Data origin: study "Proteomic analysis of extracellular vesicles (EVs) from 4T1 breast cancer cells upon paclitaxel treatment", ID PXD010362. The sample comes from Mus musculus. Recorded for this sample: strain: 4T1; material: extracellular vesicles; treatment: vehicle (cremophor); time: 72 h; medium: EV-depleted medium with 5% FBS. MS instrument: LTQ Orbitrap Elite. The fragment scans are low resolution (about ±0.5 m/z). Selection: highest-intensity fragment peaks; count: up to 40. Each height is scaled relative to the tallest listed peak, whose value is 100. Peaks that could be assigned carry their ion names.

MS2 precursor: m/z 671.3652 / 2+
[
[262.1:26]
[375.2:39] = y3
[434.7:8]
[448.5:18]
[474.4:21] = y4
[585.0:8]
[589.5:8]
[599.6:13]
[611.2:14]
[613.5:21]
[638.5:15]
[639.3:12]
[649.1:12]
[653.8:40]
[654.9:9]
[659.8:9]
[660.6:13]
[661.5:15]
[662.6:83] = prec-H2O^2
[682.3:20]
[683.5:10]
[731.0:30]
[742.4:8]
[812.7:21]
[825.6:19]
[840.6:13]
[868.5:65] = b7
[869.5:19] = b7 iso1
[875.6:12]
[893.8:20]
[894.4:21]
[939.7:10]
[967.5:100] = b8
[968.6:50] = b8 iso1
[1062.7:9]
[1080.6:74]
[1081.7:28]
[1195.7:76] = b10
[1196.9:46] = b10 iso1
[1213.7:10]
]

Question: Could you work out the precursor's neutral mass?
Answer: Multiplying (m/z − 1.00728) by 2 gives a neutral mass of 1340.716 Da.

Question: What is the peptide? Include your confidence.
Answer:
1. T(+79.97)IGLM(+15.99)KKVVEK, high

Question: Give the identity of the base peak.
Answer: The annotation at m/z 967.5 is b8, which stands for the first 8 residues (TIGLMKKV), charge 1+.